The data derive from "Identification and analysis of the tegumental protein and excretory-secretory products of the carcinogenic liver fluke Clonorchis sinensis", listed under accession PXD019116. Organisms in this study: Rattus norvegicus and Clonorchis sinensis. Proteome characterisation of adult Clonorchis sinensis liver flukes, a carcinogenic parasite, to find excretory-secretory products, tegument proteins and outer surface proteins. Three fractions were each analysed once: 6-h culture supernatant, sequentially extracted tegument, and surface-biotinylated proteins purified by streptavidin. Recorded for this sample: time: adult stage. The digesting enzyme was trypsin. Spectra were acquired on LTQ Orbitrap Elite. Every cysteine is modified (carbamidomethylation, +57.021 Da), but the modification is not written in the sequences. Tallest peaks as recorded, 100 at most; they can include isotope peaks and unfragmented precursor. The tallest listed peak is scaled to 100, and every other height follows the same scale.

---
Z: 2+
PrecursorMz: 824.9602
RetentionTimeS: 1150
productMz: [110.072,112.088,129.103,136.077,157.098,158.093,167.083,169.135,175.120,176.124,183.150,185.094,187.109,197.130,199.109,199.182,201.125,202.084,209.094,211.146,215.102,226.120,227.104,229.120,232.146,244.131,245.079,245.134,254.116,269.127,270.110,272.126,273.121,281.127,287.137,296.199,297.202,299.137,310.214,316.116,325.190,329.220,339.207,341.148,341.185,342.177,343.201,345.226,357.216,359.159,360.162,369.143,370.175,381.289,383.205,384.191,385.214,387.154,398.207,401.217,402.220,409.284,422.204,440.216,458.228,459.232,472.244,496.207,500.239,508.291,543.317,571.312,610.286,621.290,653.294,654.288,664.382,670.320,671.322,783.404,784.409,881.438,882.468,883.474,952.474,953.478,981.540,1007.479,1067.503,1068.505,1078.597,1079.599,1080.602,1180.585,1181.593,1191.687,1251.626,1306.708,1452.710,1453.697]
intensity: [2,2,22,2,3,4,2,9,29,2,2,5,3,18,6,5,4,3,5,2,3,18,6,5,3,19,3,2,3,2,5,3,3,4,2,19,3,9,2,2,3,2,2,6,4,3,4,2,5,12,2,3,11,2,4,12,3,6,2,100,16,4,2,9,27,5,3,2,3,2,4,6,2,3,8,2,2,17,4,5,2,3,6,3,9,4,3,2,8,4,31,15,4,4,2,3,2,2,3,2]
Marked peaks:
y1 +R: 175.120
y3 +PE: 401.217
y6 +PGD: 670.320
y7 +I: 783.404
y8 +V: 882.468
y9 +V: 981.540
y10 +P: 1078.597
y11 +L: 1191.687
y12 +D: 1306.708
b2 +VD: 215.102
b3 +K: 343.201
b4 +D: 458.228
b5 +L: 571.312
y1-17: 158.093
y2-17: 287.137
y3-18: 383.205
y3-17: 384.191
y6-17: 653.294
b3-18: 325.190
b4-18: 440.216
a2: 187.109
a5: 543.317
internal PV-28: 169.135
internal LP-28: 183.150
internal PV: 197.130
internal PE-28: 199.109
internal DL-28: 201.125
internal PE-18: 209.094
internal LP: 211.146
internal PE: 227.104
internal DL: 229.120
internal DK: 244.131
internal PGD: 270.110
internal PVV: 296.199
internal LPV: 310.214
internal KDL: 357.216
internal DKD: 359.159
internal LPVV: 409.284
internal DKDL: 472.244
internal PGDPE: 496.207
Imm-R-17: 112.088
y1 isotope: 176.124
internal DK isotope: 245.134
internal PVV isotope: 297.202
internal DKD isotope: 360.162
y3 isotope: 402.220
b4 isotope: 459.232
y6 isotope: 671.322
y7 isotope: 784.409
y8 isotope: 883.474
y10 isotope: 1079.599
y10 2nd isotope: 1080.602
Matches:
- VDKDLPVVIPGDPER | 99%
Modifications: none; Formula: C73H121N19O24; Calculated mass: 1647.8832 Da; Residues whose order the peaks leave open: V1-D2, P10-D12, P13-E14